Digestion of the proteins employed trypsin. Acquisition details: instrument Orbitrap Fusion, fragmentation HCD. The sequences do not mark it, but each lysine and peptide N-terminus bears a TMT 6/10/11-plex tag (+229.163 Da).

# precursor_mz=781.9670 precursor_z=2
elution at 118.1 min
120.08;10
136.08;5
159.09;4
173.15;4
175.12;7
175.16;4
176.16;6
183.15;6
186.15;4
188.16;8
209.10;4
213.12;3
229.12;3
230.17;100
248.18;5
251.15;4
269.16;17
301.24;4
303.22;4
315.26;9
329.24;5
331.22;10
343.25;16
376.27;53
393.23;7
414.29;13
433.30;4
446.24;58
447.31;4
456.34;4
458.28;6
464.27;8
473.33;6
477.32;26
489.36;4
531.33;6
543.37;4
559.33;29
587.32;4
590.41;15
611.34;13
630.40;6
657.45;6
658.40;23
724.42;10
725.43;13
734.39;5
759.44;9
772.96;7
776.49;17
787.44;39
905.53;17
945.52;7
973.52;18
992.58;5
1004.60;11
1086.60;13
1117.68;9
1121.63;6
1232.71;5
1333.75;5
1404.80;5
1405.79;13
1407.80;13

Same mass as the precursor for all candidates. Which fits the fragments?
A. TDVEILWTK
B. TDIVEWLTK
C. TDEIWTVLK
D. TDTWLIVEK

The peptide is TDIVEWLTK (B).

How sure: 99%
Labelled peaks: 159.09 Imm-W | 229.12 int(DI) | 230.17 intact tag | 303.22 a1 | 331.22 b1 | 376.27 y1 | 446.24 b2 | 477.32 y2 | 531.33 a3 | 559.33 b3 | 590.41 y3 | 630.40 a4 | 658.40 b4 | 759.44 a5 | 772.96 precursor-H2O++ | 776.49 y4 | 787.44 b5 | 905.53 y5 | 945.52 a6 | 973.52 b6 | 1004.60 y6 | 1086.60 b7 | 1117.68 y7 | 1232.71 y8